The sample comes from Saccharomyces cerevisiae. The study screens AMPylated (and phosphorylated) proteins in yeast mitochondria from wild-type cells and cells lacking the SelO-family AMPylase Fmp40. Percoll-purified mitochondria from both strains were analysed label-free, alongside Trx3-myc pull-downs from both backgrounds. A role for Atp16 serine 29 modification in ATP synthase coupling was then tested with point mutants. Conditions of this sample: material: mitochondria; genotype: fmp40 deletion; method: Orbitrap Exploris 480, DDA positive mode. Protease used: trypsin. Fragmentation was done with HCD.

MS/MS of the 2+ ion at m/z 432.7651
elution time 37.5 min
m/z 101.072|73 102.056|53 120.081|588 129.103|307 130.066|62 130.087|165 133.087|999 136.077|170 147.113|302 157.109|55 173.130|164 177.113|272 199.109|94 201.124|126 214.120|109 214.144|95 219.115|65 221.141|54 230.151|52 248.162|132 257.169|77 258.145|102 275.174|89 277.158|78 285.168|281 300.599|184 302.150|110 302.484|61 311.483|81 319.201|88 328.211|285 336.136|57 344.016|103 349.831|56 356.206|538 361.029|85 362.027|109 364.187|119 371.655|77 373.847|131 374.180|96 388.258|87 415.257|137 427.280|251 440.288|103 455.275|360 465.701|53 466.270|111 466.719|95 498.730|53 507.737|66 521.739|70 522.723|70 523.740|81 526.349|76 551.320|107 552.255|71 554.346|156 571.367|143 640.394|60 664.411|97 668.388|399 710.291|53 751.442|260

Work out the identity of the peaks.
m/z 147.113: y1
m/z 275.174: y2
m/z 388.258: y3
m/z 551.320: y4
m/z 664.411: y5
m/z 751.442: y6
m/z 201.124: b2
m/z 129.103: y1-H2O
m/z 130.087: y1-NH3
m/z 258.145: y2-NH3
m/z 173.130: a2
m/z 101.072: imm Q
m/z 136.077: imm Y

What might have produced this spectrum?
ISLYLQK (near certain, 99%)

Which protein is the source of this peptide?
MIOREX complex component 4 (MRX4, Q12467), residues 193 to 199.

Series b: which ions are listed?
b2.